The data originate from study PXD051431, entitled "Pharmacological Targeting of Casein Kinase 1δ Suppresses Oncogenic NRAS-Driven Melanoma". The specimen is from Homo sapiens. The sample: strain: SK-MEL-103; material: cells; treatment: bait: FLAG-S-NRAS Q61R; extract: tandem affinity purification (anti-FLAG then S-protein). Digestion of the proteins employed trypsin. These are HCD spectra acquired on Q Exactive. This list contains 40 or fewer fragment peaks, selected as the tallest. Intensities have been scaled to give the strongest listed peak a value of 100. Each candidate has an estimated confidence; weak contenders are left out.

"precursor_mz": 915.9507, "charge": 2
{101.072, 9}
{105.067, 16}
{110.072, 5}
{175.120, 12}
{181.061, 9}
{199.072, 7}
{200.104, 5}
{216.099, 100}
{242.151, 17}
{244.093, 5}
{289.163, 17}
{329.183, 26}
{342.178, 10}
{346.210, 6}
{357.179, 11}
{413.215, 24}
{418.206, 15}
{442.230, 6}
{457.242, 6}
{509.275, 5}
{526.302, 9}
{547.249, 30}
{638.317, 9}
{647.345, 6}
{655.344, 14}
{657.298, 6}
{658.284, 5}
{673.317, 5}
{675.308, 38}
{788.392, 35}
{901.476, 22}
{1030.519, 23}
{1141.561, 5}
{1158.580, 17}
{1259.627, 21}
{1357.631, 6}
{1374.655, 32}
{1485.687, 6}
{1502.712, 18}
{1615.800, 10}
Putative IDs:
- SQLQDTQELLQEENR [99%]
PTMs: none; Theoretical neutral mass: 1829.8755 Da; Mass error: +6.2 ppm; Backbone bonds with an ion: 13 of 14; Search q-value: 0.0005; From protein: Myosin-9 (MYH9, P35579); Position in protein: 1308-1322; Species: Homo sapiens; Termini: one end was not made by the enzyme; Order taken from the database: S1-Q2
Annotated peaks:
* 216.099 = b2
* 675.308 = y5
* 788.392 = y6
* 1374.655 = y11
* 547.249 = y4
* 329.183 = b3
* 1030.519 = y8
* 901.476 = y7
* 1259.627 = y10
* 1502.712 = y12
* 242.151 = int QL
* 1158.580 = y9
* 289.163 = y2
* 418.206 = y3
* 175.120 = y1
* 357.179 = int LQD
* 1615.800 = y13
* 101.072 = imm(Q)
* 199.072 = b2-NH3
* 457.242 = b4
* 1357.631 = y11-NH3
* 1485.687 = y12-NH3
* 657.298 = y5-H2O
* 244.093 = int QD
* 658.284 = y5-NH3
* 1141.561 = y9-NH3
* 673.317 = b6